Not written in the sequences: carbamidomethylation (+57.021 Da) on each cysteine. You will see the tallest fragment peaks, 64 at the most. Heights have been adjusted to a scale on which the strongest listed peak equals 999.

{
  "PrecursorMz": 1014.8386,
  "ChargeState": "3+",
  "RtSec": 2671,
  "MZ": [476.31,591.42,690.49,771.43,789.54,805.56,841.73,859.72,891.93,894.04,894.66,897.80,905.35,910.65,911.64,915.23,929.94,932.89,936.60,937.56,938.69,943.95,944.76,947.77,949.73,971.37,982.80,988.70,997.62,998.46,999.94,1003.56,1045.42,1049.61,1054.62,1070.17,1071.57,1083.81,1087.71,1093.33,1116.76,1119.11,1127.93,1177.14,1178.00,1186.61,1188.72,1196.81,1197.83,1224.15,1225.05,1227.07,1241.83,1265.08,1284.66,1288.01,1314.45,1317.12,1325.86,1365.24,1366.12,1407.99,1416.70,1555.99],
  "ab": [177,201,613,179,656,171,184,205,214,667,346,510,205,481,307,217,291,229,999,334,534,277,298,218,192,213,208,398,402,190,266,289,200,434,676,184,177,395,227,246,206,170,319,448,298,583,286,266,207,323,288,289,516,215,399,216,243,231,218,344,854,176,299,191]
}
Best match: VLTPGKEYEVKNETEEFLFVVDNTNK
Probability correct: 99%
PTMs: none
Elemental formula: C137H212N32O46
Calculated monoisotopic mass: 3041.5233 Da
Share of listed intensity explained: 42%
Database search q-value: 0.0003
From protein: Uncharacterized protein YozC (yozC, O31848)
Protein positions: 30-55
Residues the ladder does not order: V1-T3, G5-K6, E7-V10, K11-E13, T14-E15, T24-K26
Fragment annotation:
y4: 476.31
y5 +D: 591.42
y6 +V: 690.49
y7 +V: 789.54
y8 +F: 936.60
y9 +L: 1049.61
y10 +F: 1196.81
y11 +E: 1325.86
y13 +TE: 1555.99
y20++: 1224.15
y22++ +GK: 1317.12
y23++ +P: 1365.24
y23+++: 910.65
b10: 1116.76
b15++: 859.72
b17++ +EF: 997.62
b19++ +LF: 1127.93
b20++ +V: 1177.14
b21++ +V: 1227.07
b23+++ +DN: 894.66
y7-H2O: 771.43
b16-H2O++: 915.23
b17-H2O++: 988.70
y8 isotope: 937.56
y10 isotope: 1197.83

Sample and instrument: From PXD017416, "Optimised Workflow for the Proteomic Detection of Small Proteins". Taxon: Bacillus subtilis subsp. subtilis str. 168. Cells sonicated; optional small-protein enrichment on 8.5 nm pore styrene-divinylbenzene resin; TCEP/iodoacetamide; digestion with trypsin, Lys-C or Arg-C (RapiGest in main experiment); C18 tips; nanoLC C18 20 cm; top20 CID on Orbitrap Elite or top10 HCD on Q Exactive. Digestion enzyme: trypsin. Fragmentation used: CID. Fragment masses are of low resolution, good to about 0.5 m/z.